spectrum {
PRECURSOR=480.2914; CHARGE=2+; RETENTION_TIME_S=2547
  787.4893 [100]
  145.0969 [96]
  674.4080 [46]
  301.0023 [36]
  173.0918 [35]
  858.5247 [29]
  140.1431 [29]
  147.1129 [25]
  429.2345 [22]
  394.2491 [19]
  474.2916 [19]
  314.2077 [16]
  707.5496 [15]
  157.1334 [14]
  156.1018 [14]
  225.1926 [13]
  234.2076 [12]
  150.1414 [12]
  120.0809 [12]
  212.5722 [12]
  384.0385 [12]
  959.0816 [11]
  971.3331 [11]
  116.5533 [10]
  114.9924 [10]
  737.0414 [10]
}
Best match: TALK(+72.02)DLVK
Certainty: 90%
Formula: C43H78N10O14
Theoretical neutral mass: 958.5699 Da
Precursor mass error: -1.7 ppm
Explained intensity: 64%
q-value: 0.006
Observed mass: 958.568 Da
Residues whose order the peaks leave open: D5-V7
Matched peaks: 147.11 (y1) | 474.29 (y4) | 674.41 (y5) | 787.49 (y6) | 394.25 (y6^2) | 858.52 (y7) | 173.09 (b2) | 145.10 (a2) | 314.21 (int(LK(+72.02))) | 429.23 (int(LK(+72.02)D))

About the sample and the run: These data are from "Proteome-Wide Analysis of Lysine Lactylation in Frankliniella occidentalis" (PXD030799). The sample is from Frankliniella sp. BIOUG14947-G11. Sample details: material: whole insect; extract: anti-lactyllysine immunoaffinity enrichment. Proteins were proteolysed with trypsin. The fragmentation method was HCD, and the measurements were made on Q Exactive HF.